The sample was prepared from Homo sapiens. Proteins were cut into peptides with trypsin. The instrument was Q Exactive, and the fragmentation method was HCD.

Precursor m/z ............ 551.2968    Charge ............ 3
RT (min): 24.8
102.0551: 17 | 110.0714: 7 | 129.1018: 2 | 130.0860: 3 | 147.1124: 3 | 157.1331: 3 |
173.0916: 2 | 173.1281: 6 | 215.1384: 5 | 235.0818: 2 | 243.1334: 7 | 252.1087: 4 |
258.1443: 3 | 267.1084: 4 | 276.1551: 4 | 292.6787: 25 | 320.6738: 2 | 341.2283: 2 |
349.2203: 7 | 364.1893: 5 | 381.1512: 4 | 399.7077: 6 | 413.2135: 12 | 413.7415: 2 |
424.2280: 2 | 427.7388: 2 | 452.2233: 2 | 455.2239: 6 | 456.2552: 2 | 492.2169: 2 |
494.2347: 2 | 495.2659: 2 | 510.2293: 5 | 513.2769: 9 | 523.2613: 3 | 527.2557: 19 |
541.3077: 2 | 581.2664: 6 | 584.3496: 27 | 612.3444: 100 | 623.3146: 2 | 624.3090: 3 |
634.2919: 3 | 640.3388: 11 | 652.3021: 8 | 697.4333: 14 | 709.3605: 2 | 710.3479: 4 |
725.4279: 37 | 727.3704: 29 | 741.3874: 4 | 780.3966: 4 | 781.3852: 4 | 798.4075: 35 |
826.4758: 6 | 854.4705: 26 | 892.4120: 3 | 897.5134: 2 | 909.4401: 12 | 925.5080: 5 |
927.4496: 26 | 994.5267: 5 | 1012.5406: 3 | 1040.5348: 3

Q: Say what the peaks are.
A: 147.11 = y1 +K, 276.16 = y2 +E, 413.21 = y3 +H, 527.26 = y4 +N, 640.34 = y5 +I, 320.67 = y5++, 727.37 = y6 +S, 364.19 = y6++, 798.41 = y7 +A, 399.71 = y7++, 927.45 = y8 +E, 1040.53 = y9 +I, 341.23 = b3 +AIR, 456.26 = b4 +D, 513.28 = b5 +G, 612.34 = b6 +V, 725.43 = b7 +I, 854.47 = b8 +E, 427.74 = b8++, 925.51 = b9 +A, 1012.54 = b10 +S, 129.10 = y1-H2O, 130.09 = y1-NH3, 258.14 = y2-H2O, 510.23 = y4-NH3, 623.31 = y5-NH3, 709.36 = y6-H2O, 710.35 = y6-NH3, 780.40 = y7-H2O, 781.39 = y7-NH3, 909.44 = y8-H2O, 455.22 = y8-H2O++, 495.27 = b5-H2O, 994.53 = b10-H2O, 157.13 = a2, 584.35 = a6, 697.43 = a7, 826.48 = a8, 897.51 = a9, 215.14 = internal-IE-CO, 243.13 = internal-IE, 252.11 = internal-NH, 267.11 = internal-HE, 381.15 = internal-NHE, 452.22 = internal-SINH, 494.23 = internal-INHE, 102.06 = Imm-E, 110.07 = Imm-H

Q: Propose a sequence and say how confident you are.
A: {"AIRDGVIEASINHEK": "almost certain, 99%"}

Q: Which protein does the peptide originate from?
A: 26S proteasome non-ATPase regulatory subunit 3 (PSMD3, O43242), residues 441 to 455.

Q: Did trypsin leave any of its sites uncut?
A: Yes: after R3 (1 in all).